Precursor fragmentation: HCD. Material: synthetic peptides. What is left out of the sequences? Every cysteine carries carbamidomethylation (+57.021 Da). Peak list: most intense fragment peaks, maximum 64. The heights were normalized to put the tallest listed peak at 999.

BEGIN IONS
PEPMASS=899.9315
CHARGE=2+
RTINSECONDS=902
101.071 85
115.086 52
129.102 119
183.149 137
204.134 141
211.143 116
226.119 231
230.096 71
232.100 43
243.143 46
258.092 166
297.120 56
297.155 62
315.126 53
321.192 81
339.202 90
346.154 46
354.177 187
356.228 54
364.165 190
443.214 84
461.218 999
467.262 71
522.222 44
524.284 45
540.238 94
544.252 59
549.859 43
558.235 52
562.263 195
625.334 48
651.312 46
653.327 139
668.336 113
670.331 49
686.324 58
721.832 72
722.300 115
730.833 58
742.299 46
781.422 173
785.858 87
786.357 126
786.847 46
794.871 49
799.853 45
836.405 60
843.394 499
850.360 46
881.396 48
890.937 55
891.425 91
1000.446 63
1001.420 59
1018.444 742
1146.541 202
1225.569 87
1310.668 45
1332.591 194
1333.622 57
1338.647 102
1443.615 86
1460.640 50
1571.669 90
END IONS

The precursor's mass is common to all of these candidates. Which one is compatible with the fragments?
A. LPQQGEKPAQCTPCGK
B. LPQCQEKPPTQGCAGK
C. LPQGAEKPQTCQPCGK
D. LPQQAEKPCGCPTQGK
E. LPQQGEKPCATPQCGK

Answer: A
Matching the b and y ions to the spectrum gives 19 for A, 7 for B, 13 for C, 9 for D and 15 for E.

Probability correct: 0.99
Peaks accounted for:
Q immonium	101.071
y(1)-H2O	129.102
a(2)	183.149
y(2)	204.134
b(2)	211.143
internal PQ	226.119
internal PC-CO	230.096
internal PC	258.092
internal PAQ	297.155
b(3)-H2O	321.192
b(3)	339.202
y(3)-H2O	346.154
internal PQQ	354.177
y(3)	364.165
y(4)	461.218
b(4)	467.262
b(5)	524.284
internal PQQGE	540.238
y(5)-H2O	544.252
internal PAQCT	558.235
y(5)	562.263
a(6)	625.334
b(6)	653.327
internal PQQGEK	668.336
y(13)-H2O²⁺	721.832
y(6)	722.300
y(13)²⁺	730.833
b(7)	781.422
y(14)-H2O²⁺	785.858
y(14)-NH3²⁺	786.357
y(14)²⁺	794.871
y(15)²⁺	843.394
y(7)	850.360
parent-H2O²⁺	890.937
parent-NH3²⁺	891.425
y(9)-H2O	1000.446
y(9)-NH3	1001.420
y(9)	1018.444
y(10)	1146.541
y(12)	1332.591
b(12)	1338.647